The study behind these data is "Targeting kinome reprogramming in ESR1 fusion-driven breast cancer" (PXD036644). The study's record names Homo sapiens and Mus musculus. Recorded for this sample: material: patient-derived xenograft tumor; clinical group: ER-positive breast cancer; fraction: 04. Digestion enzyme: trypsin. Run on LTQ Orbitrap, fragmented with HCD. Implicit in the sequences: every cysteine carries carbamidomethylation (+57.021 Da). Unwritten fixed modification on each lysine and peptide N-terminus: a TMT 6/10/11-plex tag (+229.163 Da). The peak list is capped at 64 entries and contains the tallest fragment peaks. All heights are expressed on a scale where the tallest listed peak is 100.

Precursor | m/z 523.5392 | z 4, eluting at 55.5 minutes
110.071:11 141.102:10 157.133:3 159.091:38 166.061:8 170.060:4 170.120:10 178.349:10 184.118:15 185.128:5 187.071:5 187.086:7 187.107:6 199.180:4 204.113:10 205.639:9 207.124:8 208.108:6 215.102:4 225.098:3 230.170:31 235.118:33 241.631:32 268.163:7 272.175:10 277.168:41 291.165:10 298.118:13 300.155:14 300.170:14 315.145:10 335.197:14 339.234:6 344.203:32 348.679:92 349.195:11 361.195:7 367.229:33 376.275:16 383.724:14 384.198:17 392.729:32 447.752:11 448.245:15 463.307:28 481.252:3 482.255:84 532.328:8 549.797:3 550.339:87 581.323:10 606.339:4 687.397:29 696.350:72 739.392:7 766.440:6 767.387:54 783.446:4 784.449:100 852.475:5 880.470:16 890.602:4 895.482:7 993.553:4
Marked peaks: 110.071 is imm(H) | 157.133 is internal-AL-CO | 159.091 is imm(W) | 184.118 is b1^2 | 185.128 is internal-AL | 187.071 is internal-DA | 187.107 is internal-DV-CO | 207.124 is internal-PH-CO | 215.102 is internal-DV | 225.098 is internal-HS | 230.170 is intact tag | 235.118 is internal-PH | 241.631 is b2^2 | 272.175 is internal-LW-CO | 291.165 is b3^2 | 300.155 is internal-DAL | 300.170 is internal-LW | 315.145 is internal-WQ | 335.197 is y4-H2O^2 | 339.234 is a1 | 344.203 is y4^2 | 348.679 is b4^2 | 367.229 is b1 | 376.275 is y1 | 383.724 is y5-H2O^2 | 384.198 is b5^2 | 392.729 is y5^2 | 447.752 is y6-H2O^2 | 448.245 is y6-NH3^2 | 463.307 is y2 | 482.255 is b2 | 532.328 is y3-H2O | 549.797 is y7^2 | 550.339 is y3 | 581.323 is b3 | 606.339 is y8^2 | 687.397 is y4 | 696.350 is b4 | 739.392 is a5 | 766.440 is y5-H2O | 767.387 is b5 | 784.449 is y5 | 852.475 is a6 | 880.470 is b6 | 895.482 is y6-NH3 | 993.553 is b7
Leading candidate: HDVDALLWQPHSSK (99%)
Matched intensity: 86%
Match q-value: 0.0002
Protein match: NudC domain-containing protein 1 (NUDCD1, Q96RS6)
Position in protein: 459-472
Precursor neutral mass: 2090.128 Da
Order not shown by the fragments: W8-Q9